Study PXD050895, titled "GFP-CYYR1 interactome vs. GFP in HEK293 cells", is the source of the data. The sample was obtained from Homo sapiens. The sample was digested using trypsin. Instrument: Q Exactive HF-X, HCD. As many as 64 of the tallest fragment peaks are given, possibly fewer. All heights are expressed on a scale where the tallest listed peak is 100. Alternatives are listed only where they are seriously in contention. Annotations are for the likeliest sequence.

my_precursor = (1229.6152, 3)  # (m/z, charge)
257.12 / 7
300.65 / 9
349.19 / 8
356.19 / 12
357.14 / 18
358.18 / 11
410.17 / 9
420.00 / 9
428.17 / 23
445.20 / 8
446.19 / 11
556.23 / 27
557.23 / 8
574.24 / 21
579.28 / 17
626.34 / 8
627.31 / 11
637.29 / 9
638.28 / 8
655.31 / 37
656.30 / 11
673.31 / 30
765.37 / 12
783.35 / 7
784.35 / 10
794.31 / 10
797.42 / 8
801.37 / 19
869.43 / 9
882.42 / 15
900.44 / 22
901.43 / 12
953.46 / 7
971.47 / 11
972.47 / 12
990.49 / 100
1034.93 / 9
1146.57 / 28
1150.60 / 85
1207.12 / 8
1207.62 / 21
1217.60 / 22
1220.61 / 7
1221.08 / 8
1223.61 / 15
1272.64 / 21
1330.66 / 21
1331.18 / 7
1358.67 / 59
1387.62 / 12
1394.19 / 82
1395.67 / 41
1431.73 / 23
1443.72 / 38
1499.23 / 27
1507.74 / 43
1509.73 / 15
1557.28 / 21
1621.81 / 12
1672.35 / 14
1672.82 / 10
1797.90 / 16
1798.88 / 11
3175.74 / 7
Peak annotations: [(349.19, "y3 +CVK"), (579.28, "y5 +TE"), (765.37, "y7 +SV"), (990.49, "y9 +PQ"), (1146.57, "y11 +GV"), (1217.60, "y12 +A"), (1431.73, "y14 +TI"), (1150.60, "y22++"), (1207.12, "y23++ +L"), (1272.64, "y24++ +M"), (1358.67, "y26++ +GD"), (1394.19, "y27++ +A"), (1443.72, "y28++ +V"), (1507.74, "y29++ +Q"), (1557.28, "y30++ +V"), (446.19, "b5"), (574.24, "b6 +Q"), (673.31, "b7 +V"), (801.37, "b8 +Q"), (900.44, "b9 +V"), (971.47, "b10 +A"), (1387.62, "b14"), (972.47, "y9-H2O"), (1499.23, "y29-NH3++"), (357.14, "b4-H2O"), (428.17, "b5-H2O"), (556.23, "b6-H2O"), (557.23, "b6-NH3"), (655.31, "b7-H2O"), (656.30, "b7-NH3"), (783.35, "b8-H2O"), (784.35, "b8-NH3"), (882.42, "b9-H2O"), (953.46, "b10-H2O"), (1223.61, "p-H2O+++"), (257.12, "int GAQ"), (356.19, "int QVQ"), (1207.62, "y23++ isotope")]
Candidates, best first: {"ESTGAQVQVAGDMLPNSTERAITIAGVPQSVTECVK": 0.90}
Mods: none
Calculated monoisotopic mass: 3685.8291 Da
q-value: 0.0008
From protein: Poly(rC)-binding protein 1 (PCBP1, Q15365)
Protein positions: 125-160
Measured neutral mass: 3685.824 Da